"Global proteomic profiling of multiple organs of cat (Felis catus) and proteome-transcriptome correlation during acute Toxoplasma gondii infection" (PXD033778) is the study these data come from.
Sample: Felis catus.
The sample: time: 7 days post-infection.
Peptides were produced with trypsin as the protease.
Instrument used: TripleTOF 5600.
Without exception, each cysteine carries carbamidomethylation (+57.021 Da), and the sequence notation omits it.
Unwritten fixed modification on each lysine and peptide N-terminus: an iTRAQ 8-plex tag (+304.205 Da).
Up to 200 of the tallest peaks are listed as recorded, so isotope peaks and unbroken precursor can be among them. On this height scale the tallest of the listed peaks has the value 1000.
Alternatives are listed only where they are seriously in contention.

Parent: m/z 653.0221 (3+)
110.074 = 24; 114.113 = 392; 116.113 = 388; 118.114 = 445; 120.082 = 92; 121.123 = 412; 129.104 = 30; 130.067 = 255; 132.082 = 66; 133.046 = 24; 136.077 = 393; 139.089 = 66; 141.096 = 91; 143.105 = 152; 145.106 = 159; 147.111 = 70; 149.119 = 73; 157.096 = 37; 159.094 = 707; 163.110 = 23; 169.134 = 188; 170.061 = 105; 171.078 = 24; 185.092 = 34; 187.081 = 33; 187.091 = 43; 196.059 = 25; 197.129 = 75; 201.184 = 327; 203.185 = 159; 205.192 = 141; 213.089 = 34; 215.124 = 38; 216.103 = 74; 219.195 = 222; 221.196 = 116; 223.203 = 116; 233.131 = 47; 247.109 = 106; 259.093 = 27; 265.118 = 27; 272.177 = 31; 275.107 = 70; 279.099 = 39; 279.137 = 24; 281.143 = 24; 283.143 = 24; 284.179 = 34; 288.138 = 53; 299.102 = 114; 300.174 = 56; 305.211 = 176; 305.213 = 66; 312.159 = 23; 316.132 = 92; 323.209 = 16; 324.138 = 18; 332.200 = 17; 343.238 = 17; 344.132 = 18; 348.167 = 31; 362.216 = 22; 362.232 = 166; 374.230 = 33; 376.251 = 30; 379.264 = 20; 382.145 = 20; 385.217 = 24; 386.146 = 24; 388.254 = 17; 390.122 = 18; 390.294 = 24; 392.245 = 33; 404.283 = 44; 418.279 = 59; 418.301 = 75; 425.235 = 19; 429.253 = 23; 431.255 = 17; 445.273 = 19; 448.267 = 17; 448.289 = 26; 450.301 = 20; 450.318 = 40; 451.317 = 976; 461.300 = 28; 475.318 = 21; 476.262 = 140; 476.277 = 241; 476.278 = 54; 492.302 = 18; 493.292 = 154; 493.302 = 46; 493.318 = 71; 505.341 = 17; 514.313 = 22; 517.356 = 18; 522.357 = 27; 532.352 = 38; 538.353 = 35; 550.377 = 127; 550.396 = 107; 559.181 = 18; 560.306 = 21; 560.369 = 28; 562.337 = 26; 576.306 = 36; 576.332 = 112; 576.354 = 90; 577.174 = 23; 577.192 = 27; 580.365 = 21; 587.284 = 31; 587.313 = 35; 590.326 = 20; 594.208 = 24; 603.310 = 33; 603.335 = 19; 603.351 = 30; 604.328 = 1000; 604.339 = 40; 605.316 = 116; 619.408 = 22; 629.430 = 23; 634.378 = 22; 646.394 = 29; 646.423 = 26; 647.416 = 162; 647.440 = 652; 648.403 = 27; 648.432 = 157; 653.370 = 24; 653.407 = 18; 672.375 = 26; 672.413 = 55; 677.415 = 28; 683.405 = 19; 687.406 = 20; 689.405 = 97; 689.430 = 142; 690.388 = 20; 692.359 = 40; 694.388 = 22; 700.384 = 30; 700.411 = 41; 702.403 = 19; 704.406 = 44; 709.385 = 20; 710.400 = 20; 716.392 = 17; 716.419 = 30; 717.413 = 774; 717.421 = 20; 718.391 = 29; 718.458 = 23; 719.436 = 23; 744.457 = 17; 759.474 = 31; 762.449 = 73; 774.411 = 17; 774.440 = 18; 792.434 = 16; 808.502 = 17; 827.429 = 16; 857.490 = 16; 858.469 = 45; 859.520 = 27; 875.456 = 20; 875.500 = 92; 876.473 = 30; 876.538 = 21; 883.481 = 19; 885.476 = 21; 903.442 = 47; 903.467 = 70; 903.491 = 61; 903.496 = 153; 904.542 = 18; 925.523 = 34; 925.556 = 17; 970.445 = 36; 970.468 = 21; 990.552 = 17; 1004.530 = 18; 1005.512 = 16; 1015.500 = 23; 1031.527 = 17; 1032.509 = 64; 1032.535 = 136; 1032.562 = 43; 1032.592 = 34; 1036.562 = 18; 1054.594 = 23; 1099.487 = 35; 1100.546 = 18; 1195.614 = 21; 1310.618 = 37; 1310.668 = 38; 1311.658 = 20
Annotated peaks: 114.113 reporter; 116.113 reporter; 118.114 reporter; 121.123 reporter; 136.077 Imm-Y; 159.094 Imm-W; 305.211 whole tag; 362.232 b1; 448.289 a2; 451.317 y1; 476.277 b2; 550.396 y2; 576.332 a3; 587.313 b3-NH3; 604.339 b3; 629.430 y3-H2O; 647.440 y3; 700.384 b4-NH3; 717.413 b4; 744.457 y4-H2O; 762.449 y4; 875.500 a5; 885.476 b5-H2O; 903.496 b5; 925.523 y5; 1015.500 b6-NH3; 1032.535 b6; 1036.562 y6-H2O; 1195.614 b7; 1310.618 b8
Match: GNQLWEYDPVK (99%)
PTMs: only the fixed ones
Formula: C76[13C]14H137N21[15N]2O25
Precursor error: -6.2 ppm
Matched intensity: 43%
Cleavages seen: 10 of 10
Protein match: Polypeptide N-acetylgalactosaminyltransferase (GALNT1, A0ABI7X7V7)
Protein positions: 502-512
Protein's organism: Felis catus